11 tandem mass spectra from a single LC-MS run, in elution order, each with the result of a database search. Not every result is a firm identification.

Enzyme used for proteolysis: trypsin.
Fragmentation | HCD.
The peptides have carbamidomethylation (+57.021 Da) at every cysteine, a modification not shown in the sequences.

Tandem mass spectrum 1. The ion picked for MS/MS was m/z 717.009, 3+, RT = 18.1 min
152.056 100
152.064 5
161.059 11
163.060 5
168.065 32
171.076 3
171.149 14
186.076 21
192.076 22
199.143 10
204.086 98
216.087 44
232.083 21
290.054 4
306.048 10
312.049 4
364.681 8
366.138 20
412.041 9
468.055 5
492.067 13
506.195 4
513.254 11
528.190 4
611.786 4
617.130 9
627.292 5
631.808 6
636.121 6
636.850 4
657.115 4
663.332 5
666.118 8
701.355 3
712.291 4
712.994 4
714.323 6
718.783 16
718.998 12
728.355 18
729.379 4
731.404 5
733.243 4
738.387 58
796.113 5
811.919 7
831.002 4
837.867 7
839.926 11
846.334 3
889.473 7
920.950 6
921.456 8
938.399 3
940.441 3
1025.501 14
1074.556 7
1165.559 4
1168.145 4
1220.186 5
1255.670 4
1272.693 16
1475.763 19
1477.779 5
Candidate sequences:
- VVAN[+876.3223]GTGTQGQLK - highly likely, 90%
PTMs: an N-glycan of composition HexNAc2Hex2Fuc1 on N4
Theoretical neutral mass: 2148.0057 Da
Backbone bonds with an ion: 3 of 12
Neutral mass: 2148.005 Da
What each peak is: 204.086 -> HexNAc oxonium | 738.387 -> Y1++ | 168.065 -> HexNAc-2H2O oxonium | 186.076 -> HexNAc-H2O oxonium | 366.138 -> HexHexNAc oxonium | 1475.763 -> Y1 | 1272.693 -> Y0 | 171.149 -> a2 | 839.926 -> Y2++ | 199.143 -> b2 | 921.456 -> Y3++ isotope | 889.473 -> y9 | 1074.556 -> y11 | 920.950 -> Y3++ | 731.404 -> y7 | 636.850 -> Y0++ | 528.190 -> Hex2HexNAc oxonium

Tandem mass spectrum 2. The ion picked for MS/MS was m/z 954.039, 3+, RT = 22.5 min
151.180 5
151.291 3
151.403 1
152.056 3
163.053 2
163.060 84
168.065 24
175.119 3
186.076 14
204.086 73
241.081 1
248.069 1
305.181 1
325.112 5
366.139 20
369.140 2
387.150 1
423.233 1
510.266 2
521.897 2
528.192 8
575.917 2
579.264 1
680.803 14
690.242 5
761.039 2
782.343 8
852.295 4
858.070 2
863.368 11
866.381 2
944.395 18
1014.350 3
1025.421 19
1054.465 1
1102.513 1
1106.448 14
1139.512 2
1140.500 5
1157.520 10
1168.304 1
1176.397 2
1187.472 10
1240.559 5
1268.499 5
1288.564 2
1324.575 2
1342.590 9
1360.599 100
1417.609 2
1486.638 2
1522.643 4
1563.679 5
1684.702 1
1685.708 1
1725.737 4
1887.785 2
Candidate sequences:
- EEQFN[+1702.5813]STFR - highly likely, 90%
PTMs: an N-glycan of composition HexNAc2Hex8 on N5
Theoretical neutral mass: 2859.0962 Da
Backbone bonds with an ion: 4 of 8
Neutral mass: 2859.095 Da
What each peak is: 1360.599 -> Y1 | 204.086 -> HexNAc oxonium | 168.065 -> HexNAc-2H2O oxonium | 366.139 -> HexHexNAc oxonium | 1025.421 -> Y5++ | 944.395 -> Y4++ | 186.076 -> HexNAc-H2O oxonium | 680.803 -> Y1++ | 863.368 -> Y3++ | 1157.520 -> Y0 | 528.192 -> Hex2HexNAc oxonium | 782.343 -> Y2++ | 1563.679 -> Y2 | 1725.737 -> Y3 | 175.119 -> y1 | 369.140 -> b3-H2O | 575.917 -> Y3+++ | 521.897 -> Y2+++ | 1887.785 -> Y4 | 510.266 -> y4 | 387.150 -> b3 | 241.081 -> b2-H2O | 423.233 -> y3 | 579.264 -> Y0++

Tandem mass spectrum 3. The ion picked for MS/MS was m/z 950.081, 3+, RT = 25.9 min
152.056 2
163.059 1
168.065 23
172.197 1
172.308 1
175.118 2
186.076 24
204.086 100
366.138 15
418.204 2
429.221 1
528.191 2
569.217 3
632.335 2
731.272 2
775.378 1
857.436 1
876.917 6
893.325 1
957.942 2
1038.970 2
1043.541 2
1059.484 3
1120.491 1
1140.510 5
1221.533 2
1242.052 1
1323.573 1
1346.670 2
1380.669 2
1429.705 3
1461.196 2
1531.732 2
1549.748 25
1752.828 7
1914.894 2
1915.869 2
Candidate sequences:
- EIVCN[+1501.5553]VTLGGER - highly likely, 90%
PTMs: an N-glycan of composition HexNAc5Hex3 on N5
Theoretical neutral mass: 2847.2213 Da
Backbone bonds with an ion: 3 of 11
Neutral mass: 2847.221 Da
What each peak is: 204.086 -> HexNAc oxonium | 1549.748 -> Y1 | 186.076 -> HexNAc-H2O oxonium | 168.065 -> HexNAc-2H2O oxonium | 366.138 -> HexHexNAc oxonium | 1752.828 -> Y2 | 876.917 -> Y2++ | 1346.670 -> Y0 | 1038.970 -> Y4++ | 1914.894 -> Y3 | 632.335 -> y6 | 175.118 -> y1 | 528.191 -> Hex2HexNAc oxonium | 418.204 -> y4 | 957.942 -> Y3++ | 775.378 -> Y1++

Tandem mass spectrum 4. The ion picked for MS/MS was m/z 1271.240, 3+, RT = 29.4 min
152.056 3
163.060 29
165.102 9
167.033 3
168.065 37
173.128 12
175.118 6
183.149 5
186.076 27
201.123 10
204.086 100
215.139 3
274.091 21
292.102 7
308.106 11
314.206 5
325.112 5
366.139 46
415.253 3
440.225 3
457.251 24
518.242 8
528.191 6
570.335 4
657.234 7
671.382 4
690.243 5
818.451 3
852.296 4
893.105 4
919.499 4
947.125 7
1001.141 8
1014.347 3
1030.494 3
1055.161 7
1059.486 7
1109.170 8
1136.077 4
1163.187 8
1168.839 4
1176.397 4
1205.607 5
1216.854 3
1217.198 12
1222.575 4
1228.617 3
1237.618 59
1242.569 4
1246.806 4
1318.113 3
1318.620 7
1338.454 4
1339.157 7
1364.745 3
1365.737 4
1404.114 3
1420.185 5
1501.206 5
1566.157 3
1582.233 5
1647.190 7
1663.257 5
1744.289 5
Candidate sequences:
- TVLTPATNHM[+15.9949]GNVTFTIPANR with an N-glycan of about 1541 Da, composition not settled - highly likely, 90%
Neutral mass: 3810.698 Da
What each peak is: 204.086 -> HexNAc oxonium | 1237.618 -> Y1++ | 366.139 -> HexHexNAc oxonium | 168.065 -> HexNAc-2H2O oxonium | 186.076 -> HexNAc-H2O oxonium | 457.251 -> y4 | 173.128 -> a2 | 201.123 -> b2 | 1001.141 -> Y4+++ | 1339.157 -> Y2++ | 947.125 -> Y3+++ | 1055.161 -> Y5+++ | 528.191 -> Hex2HexNAc oxonium | 175.118 -> y1 | 1582.233 -> Y5++ | 314.206 -> b3 | 1501.206 -> Y4++ | 1420.185 -> Y3++ | 919.499 -> y8 | 1136.077 -> Y0++ | 570.335 -> y5 | 893.105 -> Y2+++ | 671.382 -> y6 | 818.451 -> y7 | 440.225 -> y4-NH3 | 215.139 -> int LT | 415.253 -> b4

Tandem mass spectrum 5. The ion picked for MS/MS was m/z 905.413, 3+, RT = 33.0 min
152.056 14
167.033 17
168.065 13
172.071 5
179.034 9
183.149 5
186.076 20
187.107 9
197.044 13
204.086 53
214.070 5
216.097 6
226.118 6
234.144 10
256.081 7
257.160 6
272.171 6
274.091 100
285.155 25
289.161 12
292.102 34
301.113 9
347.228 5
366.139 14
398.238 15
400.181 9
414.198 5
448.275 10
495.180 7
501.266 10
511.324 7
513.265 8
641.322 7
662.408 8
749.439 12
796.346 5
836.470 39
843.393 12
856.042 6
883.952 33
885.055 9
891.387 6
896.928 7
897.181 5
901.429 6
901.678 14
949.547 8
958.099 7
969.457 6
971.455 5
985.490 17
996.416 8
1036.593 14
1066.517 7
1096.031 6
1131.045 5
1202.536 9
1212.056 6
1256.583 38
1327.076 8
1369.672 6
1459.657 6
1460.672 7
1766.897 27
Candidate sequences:
- NGLLLPSTGAPGEVGDNR, carrying O-linked sugar of composition HexNAc1Hex1NeuAc2 (+947.323 Da) at an undetermined site - highly likely, 90%
Neutral mass: 2713.217 Da
What each peak is: 274.091 -> NeuAc-H2O oxonium | 204.086 -> HexNAc oxonium | 1256.583 -> y13 | 292.102 -> NeuAc oxonium | 883.952 -> Y0++ | 1766.897 -> Y0 | 285.155 -> b3 | 186.076 -> HexNAc-H2O oxonium | 985.490 -> Y1++ | 398.238 -> b4 | 366.139 -> HexHexNAc oxonium | 168.065 -> HexNAc-2H2O oxonium | 289.161 -> y2 | 843.393 -> y8 | 511.324 -> b5 | 257.160 -> a3 | 1369.672 -> y14 | 226.118 -> int GAP | 971.455 -> y10 | 414.198 -> int PSTGA | 172.071 -> b2

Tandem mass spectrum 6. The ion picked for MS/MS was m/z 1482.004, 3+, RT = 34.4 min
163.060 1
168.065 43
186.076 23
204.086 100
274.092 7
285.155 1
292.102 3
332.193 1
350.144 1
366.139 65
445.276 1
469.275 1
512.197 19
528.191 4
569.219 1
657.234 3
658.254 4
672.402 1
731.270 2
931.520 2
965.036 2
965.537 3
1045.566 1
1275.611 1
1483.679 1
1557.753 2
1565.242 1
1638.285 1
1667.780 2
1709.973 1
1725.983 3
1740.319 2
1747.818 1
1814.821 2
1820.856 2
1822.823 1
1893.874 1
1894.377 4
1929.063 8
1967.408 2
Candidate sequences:
- GLNIALVNGTTGAVLGQK plus an N-glycan near 2718 Da; its composition is open - highly likely, 90%
Neutral mass: 4442.990 Da
What each peak is: 204.086 -> HexNAc oxonium | 366.139 -> HexHexNAc oxonium | 168.065 -> HexNAc-2H2O oxonium | 186.076 -> HexNAc-H2O oxonium | 1929.063 -> Y1 | 528.191 -> Hex2HexNAc oxonium | 1725.983 -> Y0 | 965.537 -> Y1++ isotope | 965.036 -> Y1++ | 931.520 -> y10 | 332.193 -> y3 | 1045.566 -> y11 | 445.276 -> y4 | 672.402 -> y7 | 469.275 -> b5 | 285.155 -> b3

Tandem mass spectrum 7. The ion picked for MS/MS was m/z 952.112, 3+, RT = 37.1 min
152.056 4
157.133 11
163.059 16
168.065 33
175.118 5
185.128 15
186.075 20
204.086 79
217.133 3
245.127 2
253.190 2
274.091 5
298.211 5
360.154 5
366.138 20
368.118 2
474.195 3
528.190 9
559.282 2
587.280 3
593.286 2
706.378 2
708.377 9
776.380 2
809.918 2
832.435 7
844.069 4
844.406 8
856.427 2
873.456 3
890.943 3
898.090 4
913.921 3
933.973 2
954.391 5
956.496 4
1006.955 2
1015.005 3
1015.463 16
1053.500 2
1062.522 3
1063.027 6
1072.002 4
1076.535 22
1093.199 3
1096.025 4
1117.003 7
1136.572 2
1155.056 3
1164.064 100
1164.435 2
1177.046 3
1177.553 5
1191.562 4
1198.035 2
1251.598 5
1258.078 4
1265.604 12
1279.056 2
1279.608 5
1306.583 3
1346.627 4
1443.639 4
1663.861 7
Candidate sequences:
- ALLPFDNLHDDPCLLTN[+730.2644]R - highly likely, 90%
PTMs: an N-glycan of composition HexNAc2Hex2 on N17
Theoretical neutral mass: 2853.3114 Da
Backbone bonds with an ion: 5 of 17
Neutral mass: 2853.314 Da
What each peak is: 1164.064 -> Y1++ | 204.086 -> HexNAc oxonium | 168.065 -> HexNAc-2H2O oxonium | 186.075 -> HexNAc-H2O oxonium | 366.138 -> HexHexNAc oxonium | 185.128 -> b2 | 1265.604 -> Y2++ | 157.133 -> a2 | 528.190 -> Hex2HexNAc oxonium | 844.406 -> Y2+++ isotope | 1063.027 -> Y0++ isotope | 298.211 -> b3 | 175.118 -> y1 | 360.154 -> int PFD | 1251.598 -> b11 | 844.069 -> Y2+++ | 1346.627 -> Y3++ | 898.090 -> Y3+++ | 474.195 -> int PFDN | 1062.522 -> Y0++ | 587.280 -> int PFDNL | 217.133 -> int PF-CO | 873.456 -> y7 | 913.921 -> y15++ | 776.380 -> Y1+++ | 856.427 -> y7-NH3 | 245.127 -> int PF | 1136.572 -> b10 | 368.118 -> int HDD

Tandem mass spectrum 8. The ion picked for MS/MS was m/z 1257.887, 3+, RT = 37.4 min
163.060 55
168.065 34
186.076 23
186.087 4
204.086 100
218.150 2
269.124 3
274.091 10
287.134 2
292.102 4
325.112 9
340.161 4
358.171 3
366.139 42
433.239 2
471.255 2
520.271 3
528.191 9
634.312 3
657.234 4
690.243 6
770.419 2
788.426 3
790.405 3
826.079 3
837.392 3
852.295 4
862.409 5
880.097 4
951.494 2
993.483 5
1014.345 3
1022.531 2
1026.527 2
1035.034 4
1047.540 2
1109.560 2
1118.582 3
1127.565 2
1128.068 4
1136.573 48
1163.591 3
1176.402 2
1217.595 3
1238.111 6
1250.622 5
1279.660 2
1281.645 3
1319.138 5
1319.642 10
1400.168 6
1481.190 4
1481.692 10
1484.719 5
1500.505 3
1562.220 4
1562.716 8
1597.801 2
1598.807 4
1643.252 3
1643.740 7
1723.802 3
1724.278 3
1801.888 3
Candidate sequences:
- GQTALGFLYASGLGVNSSQAK carrying about 1703 Da of N-glycan of unsettled composition - highly likely, 90%
Neutral mass: 3770.639 Da
What each peak is: 204.086 -> HexNAc oxonium | 1136.573 -> Y1++ | 366.139 -> HexHexNAc oxonium | 168.065 -> HexNAc-2H2O oxonium | 186.076 -> HexNAc-H2O oxonium | 1481.692 -> Y5++ isotope | 1319.642 -> Y3++ isotope | 528.191 -> Hex2HexNAc oxonium | 1238.111 -> Y2++ | 1400.168 -> Y4++ | 1319.138 -> Y3++ | 340.161 -> b4-H2O | 1481.190 -> Y5++ | 186.087 -> b2 | 1035.034 -> Y0++ | 1598.807 -> y16 | 269.124 -> b3-H2O | 1118.582 -> y12 | 520.271 -> y5 | 1281.645 -> y13 | 788.426 -> b8 | 634.312 -> y6 | 358.171 -> b4 | 790.405 -> y8 | 218.150 -> y2 | 770.419 -> b8-H2O | 287.134 -> b3 | 1047.540 -> y11 | 433.239 -> y4 | 1022.531 -> b10 | 471.255 -> b5 | 1279.660 -> b13 | 951.494 -> b9 | 1109.560 -> b11

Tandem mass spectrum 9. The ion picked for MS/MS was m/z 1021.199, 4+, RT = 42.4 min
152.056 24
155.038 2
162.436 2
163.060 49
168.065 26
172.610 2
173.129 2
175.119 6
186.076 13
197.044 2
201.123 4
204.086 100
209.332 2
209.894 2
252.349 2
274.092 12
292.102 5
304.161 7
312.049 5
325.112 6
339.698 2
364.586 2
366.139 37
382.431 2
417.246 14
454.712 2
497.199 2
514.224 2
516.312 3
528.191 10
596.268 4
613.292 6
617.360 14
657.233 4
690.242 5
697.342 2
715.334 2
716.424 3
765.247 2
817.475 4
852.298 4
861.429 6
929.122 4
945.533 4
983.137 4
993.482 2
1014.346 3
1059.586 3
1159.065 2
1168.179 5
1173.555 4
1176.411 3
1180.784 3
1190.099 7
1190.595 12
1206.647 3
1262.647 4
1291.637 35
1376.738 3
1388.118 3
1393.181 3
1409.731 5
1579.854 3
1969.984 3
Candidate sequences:
- DLNGNVFQDAVFNQTVTVIER, glycosylated (about 1703 Da of glycan, composition uncertain) - highly likely, 90%
Neutral mass: 4080.767 Da
What each peak is: 204.086 -> HexNAc oxonium | 366.139 -> HexHexNAc oxonium | 1291.637 -> Y1++ | 168.065 -> HexNAc-2H2O oxonium | 617.360 -> y5 | 417.246 -> y3 | 186.076 -> HexNAc-H2O oxonium | 1190.595 -> Y0++ isotope | 528.191 -> Hex2HexNAc oxonium | 304.161 -> y2 | 1190.099 -> Y0++ | 175.119 -> y1 | 861.429 -> Y1+++ | 613.292 -> b6 | 817.475 -> y7 | 929.122 -> Y2+++ | 983.137 -> Y3+++ | 945.533 -> y8 | 596.268 -> b6-NH3 | 201.123 -> a2 | 1173.555 -> b11 | 716.424 -> y6 | 1206.647 -> y10 | 516.312 -> y4 | 1376.738 -> y12 | 1393.181 -> Y2++ | 1059.586 -> y9 | 497.199 -> b5-NH3 | 514.224 -> b5

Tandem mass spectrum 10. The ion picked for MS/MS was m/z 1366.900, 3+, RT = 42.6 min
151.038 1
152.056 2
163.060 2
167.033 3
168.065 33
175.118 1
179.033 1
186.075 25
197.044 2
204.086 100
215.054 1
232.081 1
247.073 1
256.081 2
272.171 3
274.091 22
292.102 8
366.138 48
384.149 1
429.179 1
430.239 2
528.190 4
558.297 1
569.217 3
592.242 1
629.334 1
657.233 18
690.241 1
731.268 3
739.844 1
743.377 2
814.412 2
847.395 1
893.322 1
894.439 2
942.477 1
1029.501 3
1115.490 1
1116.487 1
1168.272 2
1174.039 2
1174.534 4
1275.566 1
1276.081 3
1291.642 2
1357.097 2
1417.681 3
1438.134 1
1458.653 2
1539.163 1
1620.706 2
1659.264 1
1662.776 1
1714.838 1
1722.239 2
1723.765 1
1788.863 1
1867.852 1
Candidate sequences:
- DMVTYFMN[+1954.7036]LSQANAQGTPR - highly likely, 90%
PTMs: an N-glycan of composition HexNAc5Hex4NeuAc1 on N8
Theoretical neutral mass: 4097.6862 Da
Backbone bonds with an ion: 10 of 18
Neutral mass: 4097.678 Da
What each peak is: 204.086 -> HexNAc oxonium | 366.138 -> HexHexNAc oxonium | 168.065 -> HexNAc-2H2O oxonium | 186.075 -> HexNAc-H2O oxonium | 274.091 -> NeuAc-H2O oxonium | 657.233 -> HexHexNAcNeuAc oxonium | 292.102 -> NeuAc oxonium | 1174.534 -> Y1++ isotope | 528.190 -> Hex2HexNAc oxonium | 272.171 -> y2 | 1029.501 -> y10 | 1174.039 -> Y1++ | 430.239 -> y4 | 814.412 -> y8 | 743.377 -> y7 | 942.477 -> y9 | 429.179 -> b4-H2O | 629.334 -> y6 | 558.297 -> y5 | 175.118 -> y1 | 1275.566 -> Y2++ | 1116.487 -> b9 isotope | 247.073 -> b2 | 592.242 -> b5-H2O | 1115.490 -> b9

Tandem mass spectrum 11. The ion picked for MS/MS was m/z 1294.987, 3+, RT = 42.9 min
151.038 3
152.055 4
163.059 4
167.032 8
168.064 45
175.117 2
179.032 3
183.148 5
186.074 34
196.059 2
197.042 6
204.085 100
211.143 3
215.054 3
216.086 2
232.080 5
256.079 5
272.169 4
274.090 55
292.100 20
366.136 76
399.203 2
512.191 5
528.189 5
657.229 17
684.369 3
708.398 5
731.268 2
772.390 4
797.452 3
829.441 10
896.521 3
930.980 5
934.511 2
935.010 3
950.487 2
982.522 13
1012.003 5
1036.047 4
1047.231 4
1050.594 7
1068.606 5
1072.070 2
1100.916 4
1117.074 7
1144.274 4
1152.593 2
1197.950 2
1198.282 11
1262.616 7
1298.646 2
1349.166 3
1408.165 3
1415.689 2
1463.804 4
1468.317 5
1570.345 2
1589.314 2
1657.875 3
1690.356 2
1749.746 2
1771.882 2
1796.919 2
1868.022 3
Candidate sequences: unknown
Neutral mass: 3881.939 Da